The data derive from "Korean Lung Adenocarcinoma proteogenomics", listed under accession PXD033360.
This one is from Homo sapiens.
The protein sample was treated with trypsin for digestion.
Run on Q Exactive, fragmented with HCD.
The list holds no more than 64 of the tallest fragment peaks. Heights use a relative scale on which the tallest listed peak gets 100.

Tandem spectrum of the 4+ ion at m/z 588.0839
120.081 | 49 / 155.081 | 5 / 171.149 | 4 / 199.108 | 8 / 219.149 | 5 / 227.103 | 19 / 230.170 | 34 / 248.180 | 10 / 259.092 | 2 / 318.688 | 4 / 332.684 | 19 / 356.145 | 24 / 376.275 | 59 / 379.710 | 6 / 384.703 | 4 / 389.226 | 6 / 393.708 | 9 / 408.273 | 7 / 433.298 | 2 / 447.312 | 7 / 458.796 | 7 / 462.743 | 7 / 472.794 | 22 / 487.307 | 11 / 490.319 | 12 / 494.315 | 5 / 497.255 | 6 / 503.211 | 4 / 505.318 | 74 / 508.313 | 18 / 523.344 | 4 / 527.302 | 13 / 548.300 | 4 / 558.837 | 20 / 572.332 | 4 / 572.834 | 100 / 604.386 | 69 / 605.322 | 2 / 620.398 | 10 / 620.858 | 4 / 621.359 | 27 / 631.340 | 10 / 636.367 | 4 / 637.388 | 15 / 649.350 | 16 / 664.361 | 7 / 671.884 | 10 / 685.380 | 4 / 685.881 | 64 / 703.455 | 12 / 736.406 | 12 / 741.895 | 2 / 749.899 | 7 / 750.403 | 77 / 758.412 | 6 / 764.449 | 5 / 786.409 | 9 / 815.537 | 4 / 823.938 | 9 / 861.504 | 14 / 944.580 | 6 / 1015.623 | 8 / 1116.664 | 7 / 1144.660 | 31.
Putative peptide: (+229.16)-K(+229.16)VEEAEPEEFVVEK(+229.16)
Chance of being right: 0.99
PTMs: a TMT 6/10/11-plex tag on the N-terminus, a TMT 6/10/11-plex tag on K1 and a TMT 6/10/11-plex tag on K14
Formula: C98[13C]12H176N19[15N]3O33
Monoisotopic mass: 2348.3084 Da
Intensity explained: 71%
Backbone bonds with an ion: 11 of 13
Source protein: Chromobox protein homolog 3 (CBX3, Q13185)
Position in protein: 21-34
Observed mass: 2348.306 Da
Fragment annotation: imm. F at 120.081, int EP-28 at 199.108, int EP at 227.103, intact tag at 230.170, int EE at 259.092, int EPE at 356.145, y1 at 376.275, b3^2+ at 408.273, b4^2+ at 472.794, y2-18 at 487.307, int PEEF at 503.211, y2 at 505.318, b5^2+ at 508.313, b6^2+ at 572.834, y3 at 604.386, b7^2+ at 621.359, b8^2+ at 685.881, y4 at 703.455, b9-17^2+ at 741.895, b9^2+ at 750.403, b3 at 815.537, b10^2+ at 823.938, b4 at 944.580, b5 at 1015.623, a6 at 1116.664, b6 at 1144.660